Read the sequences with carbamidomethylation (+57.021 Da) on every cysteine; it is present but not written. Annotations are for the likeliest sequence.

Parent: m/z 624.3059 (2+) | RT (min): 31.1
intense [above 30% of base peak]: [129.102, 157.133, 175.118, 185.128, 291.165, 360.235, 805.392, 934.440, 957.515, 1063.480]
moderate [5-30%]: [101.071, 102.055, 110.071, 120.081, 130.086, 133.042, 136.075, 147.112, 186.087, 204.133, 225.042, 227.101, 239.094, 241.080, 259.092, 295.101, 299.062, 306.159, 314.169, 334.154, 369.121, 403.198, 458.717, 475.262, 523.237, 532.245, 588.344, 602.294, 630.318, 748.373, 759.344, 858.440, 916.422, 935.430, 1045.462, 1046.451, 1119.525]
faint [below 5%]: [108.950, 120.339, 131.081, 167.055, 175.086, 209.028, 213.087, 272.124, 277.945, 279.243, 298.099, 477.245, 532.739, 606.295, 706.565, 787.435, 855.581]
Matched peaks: y1 (175.118) | y3 (360.235) | y4 (475.262) | y5 (588.344) | y6 (748.373) | y7 (805.392) | y7++ (403.198) | y8 (934.440) | y9 (1063.480) | y9++ (532.245) | b2 (185.128) | b3 (314.169) | y8-H2O (916.422) | y8-H2O++ (458.717) | y9-H2O (1045.462) | y9-NH3 (1046.451) | y9-H2O++ (523.237) | a2 (157.133) | int EE-H2O (241.080) | int EE (259.092) | immonium E (102.055) | immonium C(cam) (133.042)
Assignment: AIEEGCLDGKR (high, 99%)
Chemical formula: C50H86N16O19S
Theoretical neutral mass: 1246.5976 Da
Precursor mass error: -0.3 ppm
Share of listed intensity explained: 56%
Bond coverage: 8 of 10
Protein match: SpeB (MEDL_32704, A0A8S3SEB4)
Location: 174-184
Neutral mass: 1246.597 Da

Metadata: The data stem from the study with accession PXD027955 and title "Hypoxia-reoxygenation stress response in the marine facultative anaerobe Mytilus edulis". Source species: Mytilus edulis. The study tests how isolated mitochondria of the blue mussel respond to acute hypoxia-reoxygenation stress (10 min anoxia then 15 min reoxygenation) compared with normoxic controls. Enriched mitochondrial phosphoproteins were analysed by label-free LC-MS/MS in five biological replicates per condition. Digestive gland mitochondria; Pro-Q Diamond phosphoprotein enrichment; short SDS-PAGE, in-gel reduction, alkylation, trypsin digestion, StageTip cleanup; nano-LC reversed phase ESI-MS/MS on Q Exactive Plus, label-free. Conditions of this sample: material: digestive gland mitochondria; extract: phosphoprotein enrichment; treatment: hypoxia-reoxygenation (10 min anoxia, 15 min reoxygenation). Proteins were digested with trypsin.